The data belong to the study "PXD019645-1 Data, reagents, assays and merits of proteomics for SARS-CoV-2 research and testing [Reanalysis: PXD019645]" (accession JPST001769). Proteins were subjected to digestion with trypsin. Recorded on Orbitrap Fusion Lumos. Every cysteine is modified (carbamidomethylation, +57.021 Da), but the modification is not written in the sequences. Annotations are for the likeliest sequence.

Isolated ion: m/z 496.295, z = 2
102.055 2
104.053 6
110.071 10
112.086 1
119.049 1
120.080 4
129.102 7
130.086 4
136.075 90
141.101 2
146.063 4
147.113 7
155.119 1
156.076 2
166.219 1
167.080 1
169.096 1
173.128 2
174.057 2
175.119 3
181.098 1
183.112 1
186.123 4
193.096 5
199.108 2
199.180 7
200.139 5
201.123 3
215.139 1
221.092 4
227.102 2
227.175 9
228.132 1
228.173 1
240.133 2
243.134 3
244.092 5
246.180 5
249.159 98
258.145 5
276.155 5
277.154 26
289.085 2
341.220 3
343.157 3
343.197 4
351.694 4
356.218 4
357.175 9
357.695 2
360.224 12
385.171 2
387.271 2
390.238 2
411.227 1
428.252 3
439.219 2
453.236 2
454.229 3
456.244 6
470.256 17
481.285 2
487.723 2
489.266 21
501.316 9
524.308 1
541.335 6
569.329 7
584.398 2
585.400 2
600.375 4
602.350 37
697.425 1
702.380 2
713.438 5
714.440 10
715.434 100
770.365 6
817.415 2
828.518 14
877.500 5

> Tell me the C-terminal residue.
It is lysine (K).

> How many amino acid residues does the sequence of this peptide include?
8 residues long.

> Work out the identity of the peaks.
- imm E, 102.055
- y1-H2O, 129.102
- y1-NH3, 130.086
- imm Y, 136.075
- y1, 147.113
- internal-IL-CO, 199.180
- internal-LE-CO, 215.139
- internal-IL, 227.175
- internal-LE, 243.134
- internal-EN, 244.092
- y2, 246.180
- a2, 249.159
- b2, 277.154
- y3-NH3, 343.197
- internal-LLE, 356.218
- internal-LEN, 357.175
- y3, 360.224
- b3, 390.238
- internal-LENV, 456.244
- y4, 489.266
- y5, 602.350
- y6-H2O, 697.425
- y6, 715.434
- y7, 828.518

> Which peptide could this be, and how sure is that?
YILLENVK [0.99]

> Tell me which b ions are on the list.
b2 and b3.

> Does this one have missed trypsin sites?
No missed sites.

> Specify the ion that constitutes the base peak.
The peak at m/z 715.434 belongs to y6, i.e. the last 6 residues (LLENVK), charge 1+.

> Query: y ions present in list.
y1, y2, y3, y4, y5, y6 and y7.